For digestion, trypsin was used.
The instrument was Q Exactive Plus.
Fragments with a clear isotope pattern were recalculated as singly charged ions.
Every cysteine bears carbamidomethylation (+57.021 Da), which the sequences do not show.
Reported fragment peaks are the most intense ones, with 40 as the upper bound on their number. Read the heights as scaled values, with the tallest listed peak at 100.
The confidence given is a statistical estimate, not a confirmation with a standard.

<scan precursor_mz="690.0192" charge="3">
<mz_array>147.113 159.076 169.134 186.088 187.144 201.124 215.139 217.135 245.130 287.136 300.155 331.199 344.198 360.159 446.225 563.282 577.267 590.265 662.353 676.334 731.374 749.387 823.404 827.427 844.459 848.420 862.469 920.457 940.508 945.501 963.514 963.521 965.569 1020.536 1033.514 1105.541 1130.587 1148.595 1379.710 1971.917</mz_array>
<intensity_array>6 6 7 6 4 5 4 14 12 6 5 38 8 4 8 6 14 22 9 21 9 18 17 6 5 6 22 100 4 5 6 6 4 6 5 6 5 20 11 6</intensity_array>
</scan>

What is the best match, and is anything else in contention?
KFTGEVSLTGQPFVMDPSK
Confidence: high

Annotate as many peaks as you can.
y1+ (147.113); int(TG) (159.076); int(GQ) (186.088); int(LT-CO) (187.144); int(SL) (201.124); int(LT) (215.139); int(PF-CO) (217.135); int(PF) (245.130); int(TGQ) (287.136); y3+ (331.199); int(PFV) (344.198); y4+ (446.225); b5+ (563.282); y5+ (577.267); int(PFVMD) (590.265); b6+ (662.353); y6+ (676.334); b7-H2O+ (731.374); b7+ (749.387); y7+ (823.404); b8-H2O+ (844.459); b8+ (862.469); y8+ (920.457); b9-H2O+ (945.501); b9+ (963.514); b10+ (1020.536); y10+ (1105.541); b11-H2O+ (1130.587); b11+ (1148.595)

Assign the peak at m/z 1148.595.
The ion b11+ gives the peak at m/z 1148.595; it corresponds to the first 11 residues (KFTGEVSLTGQ), charge 1+.

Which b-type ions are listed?
b5, b6, b7, b8, b9, b10 and b11.